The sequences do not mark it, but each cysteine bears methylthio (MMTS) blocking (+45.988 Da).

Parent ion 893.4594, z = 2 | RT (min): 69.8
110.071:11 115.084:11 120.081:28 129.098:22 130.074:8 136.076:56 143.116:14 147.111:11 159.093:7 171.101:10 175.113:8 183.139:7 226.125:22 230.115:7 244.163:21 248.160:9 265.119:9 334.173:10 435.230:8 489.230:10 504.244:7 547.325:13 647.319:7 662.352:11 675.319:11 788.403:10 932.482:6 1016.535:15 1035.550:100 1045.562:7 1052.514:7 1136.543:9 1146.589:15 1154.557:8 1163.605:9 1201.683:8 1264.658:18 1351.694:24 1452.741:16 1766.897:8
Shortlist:
1. GIYTSTQPYLDWITK | 99%
Modified residues: none; Molecular formula: C84H124N18O25; Precursor error: +3.2 ppm; Intensity explained: 61%; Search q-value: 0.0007; From protein: Acrosin (ACR, A0AAD8DDV6); Measured neutral mass: 1784.904 Da; Peptide ends: one end was not made by the enzyme
Fragment assignments:
ion	m/z
Y immonium	136.076
a2	143.116
y1	147.111
W immonium	159.093
internal TQ	230.115
y2	248.160
internal YT	265.119
b3	334.173
b4	435.230
b5-H2O	504.244
y4	547.325
y5	662.352
internal PYLDW	675.319
internal PYLDWI	788.403
y8	1035.550
y9-NH3	1146.589
y9	1163.605
y10	1264.658
y11	1351.694
y12	1452.741

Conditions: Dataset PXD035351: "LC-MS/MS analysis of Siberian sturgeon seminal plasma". Source species: Acipenser baerii. The sample: material: seminal plasma; treatment: LH-RH injection. The proteins underwent trypsin digestion. Tandem mass spectra were obtained on Orbitrap Exploris 480.